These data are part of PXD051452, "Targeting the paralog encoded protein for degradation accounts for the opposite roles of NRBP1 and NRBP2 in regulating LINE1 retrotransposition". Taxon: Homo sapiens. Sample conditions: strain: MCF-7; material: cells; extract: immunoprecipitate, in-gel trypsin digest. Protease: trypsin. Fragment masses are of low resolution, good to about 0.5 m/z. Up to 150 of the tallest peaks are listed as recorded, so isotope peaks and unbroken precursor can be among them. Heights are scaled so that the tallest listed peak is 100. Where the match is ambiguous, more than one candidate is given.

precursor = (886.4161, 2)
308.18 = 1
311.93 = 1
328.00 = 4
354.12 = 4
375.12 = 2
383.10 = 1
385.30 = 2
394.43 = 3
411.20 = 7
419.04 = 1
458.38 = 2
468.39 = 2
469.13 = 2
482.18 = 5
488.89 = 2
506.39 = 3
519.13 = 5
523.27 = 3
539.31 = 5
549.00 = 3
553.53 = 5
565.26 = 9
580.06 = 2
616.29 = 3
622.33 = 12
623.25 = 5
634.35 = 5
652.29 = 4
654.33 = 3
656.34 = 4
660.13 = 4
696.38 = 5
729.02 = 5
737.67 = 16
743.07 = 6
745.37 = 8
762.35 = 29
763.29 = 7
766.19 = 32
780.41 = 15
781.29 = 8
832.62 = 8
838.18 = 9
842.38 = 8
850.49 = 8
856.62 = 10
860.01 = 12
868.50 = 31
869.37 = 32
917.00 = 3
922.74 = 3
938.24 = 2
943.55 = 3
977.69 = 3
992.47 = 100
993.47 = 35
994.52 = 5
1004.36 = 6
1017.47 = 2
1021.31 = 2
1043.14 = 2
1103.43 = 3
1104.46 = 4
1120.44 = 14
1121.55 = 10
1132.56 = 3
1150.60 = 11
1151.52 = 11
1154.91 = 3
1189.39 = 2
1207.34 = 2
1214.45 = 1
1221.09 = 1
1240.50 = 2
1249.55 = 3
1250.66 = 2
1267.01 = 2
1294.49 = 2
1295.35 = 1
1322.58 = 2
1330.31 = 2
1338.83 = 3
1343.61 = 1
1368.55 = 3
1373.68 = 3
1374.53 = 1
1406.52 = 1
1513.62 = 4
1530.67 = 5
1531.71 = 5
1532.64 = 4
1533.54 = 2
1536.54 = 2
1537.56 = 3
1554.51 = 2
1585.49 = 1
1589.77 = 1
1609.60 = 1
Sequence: (+42.01)-AQGPQQQPGSEGPSYAK, 80%
Matched peaks: 468.39 (y4), 565.26 (y5), 622.33 (y6), 623.25 (y6 isotope), 634.35 (b6-H2O), 652.29 (b6), 737.67 (y14 2+), 762.35 (b7-H2O), 766.19 (y15 2+), 780.41 (b7), 781.29 (b7 isotope), 992.47 (y10), 993.47 (y10 isotope), 1004.36 (b10-NH3), 1103.43 (y11-NH3), 1120.44 (y11), 1121.55 (y11 isotope), 1132.56 (b11-H2O), 1150.60 (b11), 1373.68 (b14-H2O), 1513.62 (y15-NH3), 1530.67 (y15), 1531.71 (y15 isotope)